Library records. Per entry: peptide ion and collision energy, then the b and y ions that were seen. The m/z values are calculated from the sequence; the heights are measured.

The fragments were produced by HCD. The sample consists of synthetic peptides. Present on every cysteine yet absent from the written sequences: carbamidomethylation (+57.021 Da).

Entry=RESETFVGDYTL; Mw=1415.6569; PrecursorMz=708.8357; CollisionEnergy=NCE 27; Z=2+
#M/Z	rel_int %	assignment
132.102	7	y1
233.150	50	y2
375.674	3	b6 2+
396.213	4	y3
425.209	15	b7 2+
453.719	3	b8 2+
502.226	8	b4
511.240	11	y4
568.261	4	y5
592.765	5	b10 2+
603.273	11	b5
643.288	36	b11 2+
667.330	5	y6
750.342	43	b6
814.398	2	y7
849.410	66	b7
906.432	15	b8
1021.458	100	b9
1184.522	54	b10
1285.570	8	b11
$$$$

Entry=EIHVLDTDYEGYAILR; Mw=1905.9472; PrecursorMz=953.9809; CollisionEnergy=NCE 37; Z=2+
#M/Z	rel_int %	assignment
175.119	16	y1
288.203	3	y2
380.193	100	b3
401.287	2	y3
472.324	4	y4
479.261	13	b4
592.345	2	b5
635.388	2	y5
692.409	21	y6
707.372	1	b6
821.452	3	y7
984.515	33	y8
1099.542	7	y9
1200.589	26	y10
1315.616	21	y11
1428.701	39	y12
1527.769	13	y13
1664.828	1	y14
$$$$

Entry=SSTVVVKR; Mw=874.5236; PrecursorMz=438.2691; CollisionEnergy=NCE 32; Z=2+
#M/Z	rel_int %	assignment
175.071	13	b2
175.119	39	y1
251.179	4	y4 2+
276.119	6	b3
300.713	9	y5 2+
303.214	10	y2
351.237	11	y6 2+
375.187	3	b4
394.753	9	y7 2+
402.282	37	y3
501.351	100	y4
600.419	55	y5
701.467	38	y6
788.499	5	y7
$$$$

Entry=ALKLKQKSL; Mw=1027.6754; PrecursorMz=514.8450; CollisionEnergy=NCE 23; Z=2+
#M/Z	rel_int %	assignment
132.102	3	y1
185.128	12	b2
219.134	27	y2
313.223	10	b3
347.229	10	y3
405.782	77	b7 2+
422.784	100	y7 2+
426.307	24	b4
449.298	95	b8 2+
475.287	16	y4
479.326	17	y8 2+
554.402	13	b5
603.382	31	y5
682.461	13	b6
716.466	61	y6
810.556	25	b7
844.561	29	y7
$$$$

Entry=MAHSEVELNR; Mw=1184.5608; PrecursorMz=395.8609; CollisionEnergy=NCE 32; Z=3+
#M/Z	rel_int %	assignment
175.119	100	y1
266.148	2	y4 2+
289.162	32	y2
340.144	19	b3
402.246	61	y3
427.176	9	b4
492.249	5	y8 2+
531.289	58	y4
556.218	20	b5
630.357	8	y5
655.287	7	b6
759.400	3	y6
846.432	10	y7
$$$$

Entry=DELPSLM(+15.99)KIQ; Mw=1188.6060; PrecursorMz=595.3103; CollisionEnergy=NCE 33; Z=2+
#M/Z	rel_int %	assignment
147.076	19	y1
245.077	100	b2
260.160	3	y2
358.161	6	b3
388.255	8	y3
416.733	78	y7 2+
473.276	5	y8 2+
535.291	5	y4
648.375	3	y5
735.407	6	y6
832.460	19	y7
$$$$

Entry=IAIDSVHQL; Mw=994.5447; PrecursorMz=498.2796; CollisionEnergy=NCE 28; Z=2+
#M/Z	rel_int %	assignment
132.102	1	y1
185.128	88	b2
260.160	5	y2
298.213	4	b3
397.219	44	y3
406.219	11	y7 2+
413.239	3	b4
432.732	2	b8 2+
441.738	2	y8 2+
496.288	6	y4
583.320	29	y5
698.347	78	y6
736.399	2	b7
811.431	100	y7
864.457	3	b8
882.468	65	y8
$$$$

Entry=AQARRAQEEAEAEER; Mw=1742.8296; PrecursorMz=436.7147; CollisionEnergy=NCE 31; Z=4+
#M/Z	rel_int %	assignment
175.119	4	y1
200.103	6	b2
427.241	3	b4
491.906	4	y12 3+
504.241	1	y4
515.585	100	y13 3+
556.284	2	b10 2+
558.271	30	y14 3+
659.305	4	y11 2+
$$$$

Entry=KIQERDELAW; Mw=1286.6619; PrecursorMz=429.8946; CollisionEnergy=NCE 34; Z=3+
#M/Z	rel_int %	assignment
205.097	100	y1
242.186	5	b2
276.134	14	y2
328.198	2	b5 2+
370.245	2	b3
385.711	19	b6 2+
450.233	67	b7 2+
506.775	30	b8 2+
542.293	16	b9 2+
655.389	2	b5
770.416	6	b6
789.389	3	y6
899.458	23	b7
1012.542	9	b8
$$$$

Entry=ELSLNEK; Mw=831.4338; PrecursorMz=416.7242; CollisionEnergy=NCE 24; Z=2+
#M/Z	rel_int %	assignment
147.113	6	y1
243.134	6	b2
276.155	11	y2
295.661	22	y5 2+
352.203	3	y6 2+
390.198	58	y3
503.282	24	y4
590.314	100	y5
703.398	3	y6
$$$$

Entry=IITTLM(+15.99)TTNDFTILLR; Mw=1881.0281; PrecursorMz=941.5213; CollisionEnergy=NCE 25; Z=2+
#M/Z	rel_int %	assignment
175.119	23	y1
227.175	28	b2
288.203	28	y2
328.223	16	b3
401.287	72	y3
429.271	33	b4
514.371	28	y4
542.355	28	b5
615.419	21	y5
670.848	14	y11 2+
689.390	23	b6
727.390	26	y12 2+
762.487	19	y6
777.913	19	y13 2+
790.438	12	b7
828.437	91	y14 2+
877.514	19	y7
884.979	9	y15 2+
891.486	7	b8
991.557	42	y8
1005.529	5	b9
1092.605	53	y9
1120.555	7	b10
1193.652	95	y10
1267.624	5	b11
1340.688	100	y11
1368.672	5	b12
1453.772	23	y12
1554.820	9	y13
1655.867	9	y14
$$$$

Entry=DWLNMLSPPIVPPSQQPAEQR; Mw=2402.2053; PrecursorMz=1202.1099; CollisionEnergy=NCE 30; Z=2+
#M/Z	rel_int %	assignment
302.114	9	b2
303.178	2	y2
415.198	2	b3
529.241	5	b4
569.286	7	y10 2+
600.310	8	y5
660.281	13	b5
728.369	6	y6
772.415	39	y14 2+
773.365	7	b6
856.427	2	y7
860.397	7	b7
1040.512	3	y9
1137.565	100	y10
1236.633	10	y11
1446.770	5	y13
1543.823	32	y14
1630.855	10	y15
$$$$

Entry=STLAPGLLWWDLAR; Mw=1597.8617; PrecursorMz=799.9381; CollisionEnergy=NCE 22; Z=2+
#M/Z	rel_int %	assignment
175.119	2	y1
189.087	3	b2
246.156	2	y2
302.171	34	b3
359.240	2	y3
373.208	53	b4
470.261	2	b5
474.267	4	y4
527.282	1	b6
613.838	100	y10 2+
640.366	7	b7
649.356	25	y11 2+
660.346	7	y5
705.898	7	y12 2+
753.451	8	b8
846.426	15	y6
939.530	3	b9
959.510	12	y7
1072.594	2	y8
1125.609	2	b10
1129.615	4	y9
1226.668	95	y10
1297.705	6	y11
1410.789	1	y12
$$$$